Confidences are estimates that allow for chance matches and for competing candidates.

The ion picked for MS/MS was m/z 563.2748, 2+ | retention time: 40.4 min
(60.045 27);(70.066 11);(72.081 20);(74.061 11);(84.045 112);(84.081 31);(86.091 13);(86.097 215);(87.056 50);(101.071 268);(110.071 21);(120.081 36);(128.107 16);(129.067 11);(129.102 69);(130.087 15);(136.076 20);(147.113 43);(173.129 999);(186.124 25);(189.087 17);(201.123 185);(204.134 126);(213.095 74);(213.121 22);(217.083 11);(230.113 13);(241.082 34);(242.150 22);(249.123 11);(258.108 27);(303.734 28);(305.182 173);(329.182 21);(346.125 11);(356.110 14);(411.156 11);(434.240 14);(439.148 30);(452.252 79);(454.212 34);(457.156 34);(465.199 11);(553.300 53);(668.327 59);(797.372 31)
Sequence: SLQEDTFTGK
Est. probability: 0.99
Modifications: none; Precursor mass error: +0.1 ppm; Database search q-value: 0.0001; Protein: 6-phosphogluconate dehydrogenase (FTRO_0030920, A0A3F3H2I4); Protein positions: 275-284
Peak annotations: 147.113 = y1, 204.134 = y2, 305.182 = y3, 452.252 = y4, 553.300 = y5, 668.327 = y6, 797.372 = y7, 201.123 = b2, 329.182 = b3, 129.102 = y1-H2O, 130.087 = y1-NH3, 186.124 = y2-H2O, 434.240 = y4-H2O, 454.212 = y8-H2O^2, 60.045 = a1, 173.129 = a2, 189.087 = int. DT-CO, 217.083 = int. DT, 230.113 = int. QE-CO, 242.150 = int. LQ, 249.123 = int. TF, 258.108 = int. QE, 346.125 = int. EDT, 465.199 = int. DTFT, 74.061 = T immonium, 84.045 = E-H2O immonium, 84.081 = K-NH3 immonium, 86.097 = L/I immonium, 101.071 = Q immonium, 120.081 = F immonium

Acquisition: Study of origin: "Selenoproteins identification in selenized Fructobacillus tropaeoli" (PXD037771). The sample was sourced from Fructobacillus tropaeoli. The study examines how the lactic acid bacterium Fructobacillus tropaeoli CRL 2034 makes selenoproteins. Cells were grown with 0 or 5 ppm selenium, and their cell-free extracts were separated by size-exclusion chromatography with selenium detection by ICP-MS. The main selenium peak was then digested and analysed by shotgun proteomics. Sample conditions: strain: CRL 2034; material: cell-free extract; medium: MRSf; time: 24 h growth; extract: size-exclusion chromatography selenium peak fraction, trypsin digest. Peptides were produced with trypsin as the protease. The measurements used Q Exactive HF as the mass spectrometer and HCD for fragmentation.